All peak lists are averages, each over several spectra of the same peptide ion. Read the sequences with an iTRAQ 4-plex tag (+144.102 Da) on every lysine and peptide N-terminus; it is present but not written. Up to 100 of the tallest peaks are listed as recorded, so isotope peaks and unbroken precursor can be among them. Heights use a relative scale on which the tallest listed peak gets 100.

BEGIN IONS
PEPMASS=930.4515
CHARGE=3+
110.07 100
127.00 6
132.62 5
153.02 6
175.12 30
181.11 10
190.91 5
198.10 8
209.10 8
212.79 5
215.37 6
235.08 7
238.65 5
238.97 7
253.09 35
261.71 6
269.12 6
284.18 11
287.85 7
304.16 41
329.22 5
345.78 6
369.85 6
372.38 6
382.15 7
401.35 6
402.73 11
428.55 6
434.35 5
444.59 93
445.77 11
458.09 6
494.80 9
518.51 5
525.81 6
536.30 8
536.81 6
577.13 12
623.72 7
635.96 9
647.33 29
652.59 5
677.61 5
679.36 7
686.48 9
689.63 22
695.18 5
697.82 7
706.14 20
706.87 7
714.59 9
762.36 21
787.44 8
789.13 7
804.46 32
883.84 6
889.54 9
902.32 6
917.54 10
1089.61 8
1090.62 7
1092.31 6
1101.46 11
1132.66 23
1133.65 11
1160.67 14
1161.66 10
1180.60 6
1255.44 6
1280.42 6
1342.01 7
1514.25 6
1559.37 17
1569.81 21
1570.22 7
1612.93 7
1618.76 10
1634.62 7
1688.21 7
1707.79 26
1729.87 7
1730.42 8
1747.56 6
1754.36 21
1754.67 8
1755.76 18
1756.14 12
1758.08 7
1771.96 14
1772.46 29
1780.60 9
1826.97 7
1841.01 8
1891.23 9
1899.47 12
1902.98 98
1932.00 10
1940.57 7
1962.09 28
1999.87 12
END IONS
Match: RIWFGIATAHDFESHDDITEER (0.99)
PTMs: only the fixed ones
Formula: C121[13C]3H181N34[15N]O39
Monoisotopic mass: 2788.3327 Da
Explained intensity: 30%
Bond coverage: 11 of 21
Protein: Photosystem I P700 chlorophyll a apoprotein A2 (psaB, P56767)
Protein's organism: Arabidopsis thaliana
Order not shown by the fragments: R1-G5, H10-D11, F12-E13, S14-D16, I18-E20
Fragment matches: y1 175.12, y2 304.16, y5 647.33, y6 762.36, y9 1101.46, b5 804.46, b5++ 402.73, b6 917.54, b7++ 494.80, b8 1089.61, b9 1160.67, b11++ 706.87, b5-NH3 787.44, b8-H2O++ 536.30, b8-NH3++ 536.81, a6 889.54, a9 1132.66, imm(H) 110.07, b8 isotope 1090.62, b9 isotope 1161.66

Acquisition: The sample was sourced from Arabidopsis thaliana. Precursor fragmentation: HCD.